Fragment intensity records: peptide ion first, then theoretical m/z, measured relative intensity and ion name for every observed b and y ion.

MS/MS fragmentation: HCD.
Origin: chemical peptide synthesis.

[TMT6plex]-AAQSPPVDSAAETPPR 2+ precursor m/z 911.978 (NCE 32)
175.119  40 y1
272.172  20 y2
301.207  350 b1
369.224  280 y3
372.244  360 b2
470.272  430 y4
500.303  680 b3
570.288  20 y11++
587.335  1000 b4
599.315  30 y5
618.815  210 y12++
670.352  40 y6
684.388  30 b5
741.389  30 y7
828.421  780 y8
880.509  80 b7
943.448  70 y9
995.536  470 b8
1042.516  20 y10
1082.568  30 b9
1139.569  170 y11
1153.605  50 b10
1224.642  40 b11
1236.622  890 y12
1323.654  370 y13
1353.685  200 b12
1451.713  120 y14
1454.732  150 b13
1522.750  200 y15

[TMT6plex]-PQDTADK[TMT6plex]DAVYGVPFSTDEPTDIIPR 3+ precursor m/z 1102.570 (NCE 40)
175.119  370 y1
272.172  400 y2
385.256  100 y3
455.282  140 b2
498.340  870 y4
570.308  530 b3
665.356  1000 b8++
671.356  110 b4
700.875  680 b9++
714.414  70 y6
742.393  120 b5
750.409  500 b10++
811.467  540 y7
831.941  220 b11++
857.420  400 b6
860.451  710 b12++
909.986  280 b13++
940.510  570 y8
1055.537  130 y9
1156.584  80 y10
1243.616  210 y11
1329.705  80 b8
1487.738  400 y13

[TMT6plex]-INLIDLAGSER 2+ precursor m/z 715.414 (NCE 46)
175.119  940 y1
304.162  100 y2
343.254  500 b1
391.194  70 y3
448.215  150 y4
457.297  960 b2
519.252  150 y5
570.381  640 b3
632.336  1000 y6
683.465  130 b4
747.363  110 y7
798.492  900 b5
860.447  60 y8
911.576  60 b6
973.531  60 y9
982.613  20 b7
1039.635  20 b8
1087.574  80 y10

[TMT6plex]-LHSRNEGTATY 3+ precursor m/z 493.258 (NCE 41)
182.081  1000 y1
240.660  50 b2++
283.129  200 y2
343.254  360 b1
362.227  100 b4++
419.248  100 b5++
480.313  220 b2
483.770  280 b6++
512.280  400 b7++
562.804  590 b8++
567.345  90 b3
598.323  120 b9++
723.446  20 b4
1023.553  30 b7
1124.601  30 b8

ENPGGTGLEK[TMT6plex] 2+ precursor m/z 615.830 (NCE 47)
244.093  180 b2
341.146  80 b3
376.276  1000 y1
417.250  100 y6++
494.287  20 y8++
505.318  1000 y2
618.402  270 y3
675.424  620 y4
776.472  150 y5
833.493  180 y6
890.514  310 y7
987.567  40 y8